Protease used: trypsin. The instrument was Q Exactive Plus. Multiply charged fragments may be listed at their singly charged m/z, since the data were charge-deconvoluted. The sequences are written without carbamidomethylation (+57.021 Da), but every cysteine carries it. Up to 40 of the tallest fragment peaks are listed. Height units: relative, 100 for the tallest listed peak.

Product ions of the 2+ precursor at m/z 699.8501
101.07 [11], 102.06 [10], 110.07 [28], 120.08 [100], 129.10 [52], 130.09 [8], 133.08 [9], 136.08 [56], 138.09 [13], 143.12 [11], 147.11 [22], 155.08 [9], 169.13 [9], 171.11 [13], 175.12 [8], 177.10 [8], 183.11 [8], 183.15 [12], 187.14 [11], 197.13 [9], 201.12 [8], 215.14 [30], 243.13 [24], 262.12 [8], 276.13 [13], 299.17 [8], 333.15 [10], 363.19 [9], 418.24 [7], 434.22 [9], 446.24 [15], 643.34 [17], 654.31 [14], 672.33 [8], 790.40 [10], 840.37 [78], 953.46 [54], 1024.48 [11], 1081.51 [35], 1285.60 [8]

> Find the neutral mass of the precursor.
A neutral mass of 1397.686 Da follows from (m/z − 1.00728) × 2.

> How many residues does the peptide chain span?
14 amino acid residues.

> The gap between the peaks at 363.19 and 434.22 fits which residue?
The step is 71.03; alanine (A) has residue mass 71.04 and matches it.

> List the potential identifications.
IGFGALGEGYATDK (confidence 0.99)

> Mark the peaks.
147.11 [y1], 363.19 [y3], 434.22 [y4], 654.31 [y6], 840.37 [y8], 953.46 [y9], 1081.51 [y11], 1285.60 [y13], 171.11 [b2], 446.24 [b5], 129.10 [y1-H2O], 130.09 [y1-NH3], 143.12 [a2], 418.24 [a5], 262.12 [int GFG], 276.13 [int FGA], 299.17 [int GALG], 333.15 [int GFGA], 102.06 [E immonium], 120.08 [F immonium], 136.08 [Y immonium]

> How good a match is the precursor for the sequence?
The calculated m/z equals 699.8486; accordingly, the error equals +2.1 ppm.

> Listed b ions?
b2 and b5.